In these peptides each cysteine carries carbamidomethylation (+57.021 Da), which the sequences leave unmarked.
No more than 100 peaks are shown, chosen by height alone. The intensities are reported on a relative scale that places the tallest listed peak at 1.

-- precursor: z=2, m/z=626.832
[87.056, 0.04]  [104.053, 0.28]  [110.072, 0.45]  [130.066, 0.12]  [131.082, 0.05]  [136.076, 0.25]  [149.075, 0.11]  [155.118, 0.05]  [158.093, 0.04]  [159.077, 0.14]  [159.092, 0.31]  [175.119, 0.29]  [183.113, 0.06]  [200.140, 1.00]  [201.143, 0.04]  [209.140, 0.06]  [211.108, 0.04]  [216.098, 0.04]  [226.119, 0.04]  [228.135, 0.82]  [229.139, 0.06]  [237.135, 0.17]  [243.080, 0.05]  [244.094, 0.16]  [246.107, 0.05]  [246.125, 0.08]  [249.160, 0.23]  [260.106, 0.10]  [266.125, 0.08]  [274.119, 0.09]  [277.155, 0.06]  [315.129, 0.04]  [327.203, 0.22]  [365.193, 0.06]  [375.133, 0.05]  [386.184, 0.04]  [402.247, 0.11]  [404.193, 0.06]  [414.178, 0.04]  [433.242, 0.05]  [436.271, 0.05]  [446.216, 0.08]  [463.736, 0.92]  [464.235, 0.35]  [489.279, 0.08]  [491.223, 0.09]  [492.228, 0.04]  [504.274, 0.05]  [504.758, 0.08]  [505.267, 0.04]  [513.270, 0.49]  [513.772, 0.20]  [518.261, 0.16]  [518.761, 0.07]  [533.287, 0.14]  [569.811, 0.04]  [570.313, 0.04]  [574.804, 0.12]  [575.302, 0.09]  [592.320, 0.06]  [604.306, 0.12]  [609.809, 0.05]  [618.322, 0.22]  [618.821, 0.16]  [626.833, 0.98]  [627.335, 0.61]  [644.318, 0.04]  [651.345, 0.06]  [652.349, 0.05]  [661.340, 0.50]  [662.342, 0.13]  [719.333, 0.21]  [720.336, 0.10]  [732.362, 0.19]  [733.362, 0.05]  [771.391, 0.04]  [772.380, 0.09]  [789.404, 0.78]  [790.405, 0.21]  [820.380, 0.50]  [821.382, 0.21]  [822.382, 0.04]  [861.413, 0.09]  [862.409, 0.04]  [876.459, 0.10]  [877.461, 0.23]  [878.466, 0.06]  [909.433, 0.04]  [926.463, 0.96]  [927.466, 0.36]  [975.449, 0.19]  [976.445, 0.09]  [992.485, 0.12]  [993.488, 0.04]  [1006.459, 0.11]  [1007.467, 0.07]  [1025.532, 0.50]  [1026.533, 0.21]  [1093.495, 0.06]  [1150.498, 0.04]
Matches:
* NIVHQQMGGLR [99%]
PTMs: none | Calculated mass: 1251.6506 Da | Bond coverage: 8 of 10 | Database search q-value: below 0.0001 | From protein: Inosine-5'-monophosphate dehydrogenase (guaB, A0A6L9JFE6) | Order taken from the database: G8-L10
Interpreted peaks:
mz,ion
200.14,a2
626.83,parent^2+
926.46,y8
463.74,y8^2+
228.14,b2
789.40,y7
627.34,parent^2+ M+1
1025.53,y9
661.34,y6
513.27,y9^2+
110.07,imm H
927.47,y8 M+1
464.24,y8^2+ M+1
175.12,y1
104.05,imm M
327.20,b3
618.32,parent-NH3^2+
1026.53,y9 M+1
790.41,y7 M+1
513.77,y9^2+ M+1
237.14,internal VH
618.82,parent-NH3^2+ M+1
533.29,y5
662.34,y6 M+1
402.25,y4
260.11,internal QM
772.38,y7-NH3
446.22,b8-NH3^2+
504.76,y9-NH3^2+
266.13,internal HQ
365.19,internal VHQ
209.14,internal VH-CO
229.14,b2 M+1
592.32,b5
909.43,y8-NH3
569.81,y10^2+
644.32,y6-NH3
505.27,y9-NH3^2+ M+1
211.11,b2-NH3
201.14,a2 M+1
158.09,y1-NH3
87.06,a1
570.31,y10^2+ M+1
Looks chimeric with: TGSWTDDNTVR, 2+, precursor 626.28. Ions: b2 159.08, b3 246.11, y4 489.28, y5 604.31, y6 719.33, y7 820.38, y8 1006.46, y9 1093.50, y10 1150.50

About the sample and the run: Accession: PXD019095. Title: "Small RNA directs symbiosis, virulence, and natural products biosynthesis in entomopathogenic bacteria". Sample species: Photorhabdus laumondii. The study examines how the Hfq-dependent small RNA ArcZ controls specialized metabolite production in entomopathogenic bacteria by base-pairing with the mRNA of the repressor HexA. Label-free proteomics of bacterial cell pellets was used alongside transcriptomics to describe the regulon. Digested with trypsin. MS/MS acquired on Q Exactive.